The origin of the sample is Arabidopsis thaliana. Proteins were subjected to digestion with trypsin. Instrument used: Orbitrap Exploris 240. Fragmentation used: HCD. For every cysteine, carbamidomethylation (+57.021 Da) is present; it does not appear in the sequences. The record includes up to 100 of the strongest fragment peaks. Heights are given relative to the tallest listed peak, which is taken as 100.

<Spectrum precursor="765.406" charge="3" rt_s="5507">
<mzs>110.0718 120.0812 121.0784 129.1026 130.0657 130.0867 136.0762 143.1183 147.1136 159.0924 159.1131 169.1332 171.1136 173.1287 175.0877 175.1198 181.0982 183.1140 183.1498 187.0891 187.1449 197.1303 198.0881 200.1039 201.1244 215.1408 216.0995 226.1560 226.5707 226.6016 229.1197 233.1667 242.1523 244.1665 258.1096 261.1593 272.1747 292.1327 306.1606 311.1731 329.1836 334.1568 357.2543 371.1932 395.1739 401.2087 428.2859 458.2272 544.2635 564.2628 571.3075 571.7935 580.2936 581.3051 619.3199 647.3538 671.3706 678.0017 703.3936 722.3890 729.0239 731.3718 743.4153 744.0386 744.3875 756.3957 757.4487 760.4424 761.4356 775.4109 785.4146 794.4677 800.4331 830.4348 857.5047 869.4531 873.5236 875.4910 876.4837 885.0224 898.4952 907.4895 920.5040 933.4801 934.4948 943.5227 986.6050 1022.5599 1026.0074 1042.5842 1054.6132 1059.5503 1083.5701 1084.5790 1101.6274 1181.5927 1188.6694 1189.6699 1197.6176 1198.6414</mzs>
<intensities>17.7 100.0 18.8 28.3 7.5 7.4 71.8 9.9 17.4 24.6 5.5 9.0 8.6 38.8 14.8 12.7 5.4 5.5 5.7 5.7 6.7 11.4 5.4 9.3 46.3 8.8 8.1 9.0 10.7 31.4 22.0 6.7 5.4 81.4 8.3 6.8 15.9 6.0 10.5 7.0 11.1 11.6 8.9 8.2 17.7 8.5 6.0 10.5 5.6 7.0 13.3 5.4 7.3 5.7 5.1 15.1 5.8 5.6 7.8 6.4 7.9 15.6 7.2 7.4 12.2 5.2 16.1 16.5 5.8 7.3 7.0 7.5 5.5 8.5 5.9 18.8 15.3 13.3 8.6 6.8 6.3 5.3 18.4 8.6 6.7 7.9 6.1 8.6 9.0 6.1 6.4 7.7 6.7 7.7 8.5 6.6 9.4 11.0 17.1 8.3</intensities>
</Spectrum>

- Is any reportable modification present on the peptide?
  No, there is none to report.

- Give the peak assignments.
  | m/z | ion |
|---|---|
| 147.1136 | y1 +K |
| 244.1665 | y2 +P |
| 357.2543 | y3 +I |
| 428.2859 | y4 +A |
| 757.4487 | y7 +TEV |
| 920.5040 | y8 +Y |
| 1083.5701 | y9 +Y |
| 1197.6176 | y10 +N |
| 201.1244 | b2 +SL |
| 329.1836 | b3 +Q |
| 458.2272 | b4 +E |
| 571.3075 | b5 +L |
| 785.4146 | b7 +VD |
| 898.4952 | b8 +L |
| 129.1026 | y1-H2O |
| 130.0867 | y1-NH3 |
| 226.1560 | y2-H2O |
| 183.1140 | b2-H2O |
| 311.1731 | b3-H2O |
| 173.1287 | a2 |
| 371.1932 | int. LQE |
| 136.0762 | Y immonium |
| 1084.5790 | y9+i |

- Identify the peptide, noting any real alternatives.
  SLQELVDLAQNYYTEVAIPK - almost certain